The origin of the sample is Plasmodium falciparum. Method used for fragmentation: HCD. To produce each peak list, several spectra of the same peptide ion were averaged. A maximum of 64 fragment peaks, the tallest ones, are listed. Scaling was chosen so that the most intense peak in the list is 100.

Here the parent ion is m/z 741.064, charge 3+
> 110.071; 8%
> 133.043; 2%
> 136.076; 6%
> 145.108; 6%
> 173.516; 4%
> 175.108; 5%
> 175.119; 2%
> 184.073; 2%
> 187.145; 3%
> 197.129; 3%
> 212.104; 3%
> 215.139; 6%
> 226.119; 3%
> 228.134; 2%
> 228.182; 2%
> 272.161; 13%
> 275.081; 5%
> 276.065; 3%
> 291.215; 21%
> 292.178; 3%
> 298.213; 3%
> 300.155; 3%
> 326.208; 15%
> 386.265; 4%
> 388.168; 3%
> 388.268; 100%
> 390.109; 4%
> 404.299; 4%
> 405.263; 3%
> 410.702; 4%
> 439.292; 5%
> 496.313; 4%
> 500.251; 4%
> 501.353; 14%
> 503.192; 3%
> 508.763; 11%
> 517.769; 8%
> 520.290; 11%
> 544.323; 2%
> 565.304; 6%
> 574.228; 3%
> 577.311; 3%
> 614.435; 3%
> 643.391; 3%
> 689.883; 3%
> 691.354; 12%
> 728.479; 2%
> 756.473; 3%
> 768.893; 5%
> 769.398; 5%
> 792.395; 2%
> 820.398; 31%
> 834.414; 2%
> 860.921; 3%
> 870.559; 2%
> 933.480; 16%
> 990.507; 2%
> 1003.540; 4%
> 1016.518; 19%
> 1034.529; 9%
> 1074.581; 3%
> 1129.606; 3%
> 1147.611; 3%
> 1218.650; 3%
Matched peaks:
m/z 388.268: y2
m/z 820.398: b6
m/z 291.215: y1
m/z 1016.518: b8-H2O
m/z 933.480: b7
m/z 501.353: y3
m/z 691.354: b5
m/z 520.290: b3
m/z 1034.529: b8
m/z 145.108: cleaved tag
m/z 215.139: int(LT)
m/z 275.081: int(C[Carbamidomethyl]N)
m/z 1003.540: y7
m/z 390.109: int(DC[Carbamidomethyl]N)
m/z 1129.606: b9-H2O
m/z 1147.611: b9
m/z 197.129: int(LT-H2O)
m/z 276.065: int(DC[Carbamidomethyl])
m/z 292.178: b1
m/z 577.311: b4
m/z 388.168: int(C[Carbamidomethyl]NL)
m/z 300.155: int(LAD)
m/z 187.145: int(LT-CO)
m/z 503.192: int(DC[Carbamidomethyl]NL)
m/z 1074.581: y8
m/z 614.435: y4
m/z 1218.650: b10
m/z 405.263: b2
m/z 792.395: a6
m/z 728.479: y5
m/z 228.134: int(NL)
m/z 133.043: imm. C(cam)
Possible identities:
- [iTRAQ4plex]-FLDGNELTLADC[Carbamidomethyl]NLLPK[iTRAQ4plex] (confident)
Mods: an iTRAQ 4-plex tag on the N-terminus, carbamidomethylation on C12 and an iTRAQ 4-plex tag on K17; Molecular formula: C93[13C]6H161N23[15N]2O30S; Calculated monoisotopic mass: 2220.1704 Da; Cleavages seen: 15 of 16